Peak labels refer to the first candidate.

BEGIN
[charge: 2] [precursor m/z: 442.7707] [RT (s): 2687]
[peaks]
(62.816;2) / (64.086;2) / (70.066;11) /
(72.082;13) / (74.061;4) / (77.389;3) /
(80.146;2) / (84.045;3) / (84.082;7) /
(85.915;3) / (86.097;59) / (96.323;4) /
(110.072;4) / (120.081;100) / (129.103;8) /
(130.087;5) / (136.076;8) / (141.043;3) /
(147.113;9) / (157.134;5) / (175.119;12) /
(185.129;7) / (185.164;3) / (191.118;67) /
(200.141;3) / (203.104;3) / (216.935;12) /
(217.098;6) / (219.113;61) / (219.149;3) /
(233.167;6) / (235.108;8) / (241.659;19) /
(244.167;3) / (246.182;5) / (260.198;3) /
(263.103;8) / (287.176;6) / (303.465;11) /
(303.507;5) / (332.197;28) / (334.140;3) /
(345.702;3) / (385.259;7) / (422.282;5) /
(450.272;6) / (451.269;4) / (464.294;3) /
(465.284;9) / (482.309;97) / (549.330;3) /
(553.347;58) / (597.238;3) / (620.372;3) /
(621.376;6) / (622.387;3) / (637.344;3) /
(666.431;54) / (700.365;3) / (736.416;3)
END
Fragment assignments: [(175.119, "y1"), (385.259, "y3"), (482.309, "y4"), (241.659, "y4^2"), (553.347, "y5"), (666.431, "y6"), (219.113, "b2"), (332.197, "b3"), (465.284, "y4-NH3"), (191.118, "a2"), (157.134, "int LA-CO"), (185.129, "int LA"), (70.066, "P immonium"), (86.097, "L/I immonium"), (120.081, "F immonium")]
Match: AFLAPPIR [0.98]
Mods: none | Formula: C43H69N11O9 | Precursor error: -1.3 ppm | Explained intensity: 73% | Bonds covered: 5 of 7 | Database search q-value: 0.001 | Source protein: asparaginase (CG-6428, Q9W4N6) | Residues: 301-308

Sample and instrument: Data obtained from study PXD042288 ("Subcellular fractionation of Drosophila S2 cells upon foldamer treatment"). Sample from Drosophila melanogaster. Sample details: material: cultured cells; medium: Schneider's Drosophila medium; time: 48 h. Protein digestion was performed with trypsin. Peptides were fragmented with HCD and the spectra were recorded on Q Exactive HF.